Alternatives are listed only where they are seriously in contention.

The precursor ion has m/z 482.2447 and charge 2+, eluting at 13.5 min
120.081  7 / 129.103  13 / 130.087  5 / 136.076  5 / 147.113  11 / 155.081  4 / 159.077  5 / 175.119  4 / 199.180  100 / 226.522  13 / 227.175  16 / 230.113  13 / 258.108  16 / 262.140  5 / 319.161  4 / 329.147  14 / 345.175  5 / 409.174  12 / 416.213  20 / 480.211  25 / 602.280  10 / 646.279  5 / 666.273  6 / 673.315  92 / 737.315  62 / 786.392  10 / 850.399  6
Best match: LIAE(+57.02)AM(+15.99)DK [0.90]
PTMs: carbamidomethylation on E4 and oxidation on M6
Elemental formula: C40H70N10O15S
Calculated mass: 962.4743 Da
Intensity explained: 88%
Backbone bonds with an ion: 7 of 7
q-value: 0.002
Source protein: Chaperonin GroEL (groEL, P0A6F7)
Protein positions: 161-168
Species: Escherichia coli
Residues whose order the peaks leave open: none
Fragment matches: 129.10 [y1-H2O] | 130.09 [y1-NH3] | 147.11 [y1] | 199.18 [a2] | 227.18 [b2] | 230.11 [internal AE(+57.02)-CO] | 258.11 [internal AE(+57.02)] | 262.14 [y2] | 329.15 [internal AE(+57.02)A] | 345.18 [y3-CH4SO] | 409.17 [y3] | 416.21 [y4-CH4SO] | 480.21 [y4] | 602.28 [y5-CH4SO] | 666.27 [y5] | 673.32 [y6-CH4SO] | 737.32 [y6] | 850.40 [y7]

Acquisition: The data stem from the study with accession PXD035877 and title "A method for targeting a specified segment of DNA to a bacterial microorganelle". Organism: Escherichia coli. The sample: strain: JW0336 (Keio collection, lacI deletion); material: affinity-purified Pdu microcompartments; treatment: L-arabinose induction; dose: 0.4% L-arabinose; time: 1 h induction; medium: M9 minimal medium with 0.2% glucose; extract: SDS-PAGE gel band tryptic digest; method: nanoLC C18, solariX XR FT-ICR, HCD MS/MS. The sample was digested using trypsin. Acquired with HCD fragmentation.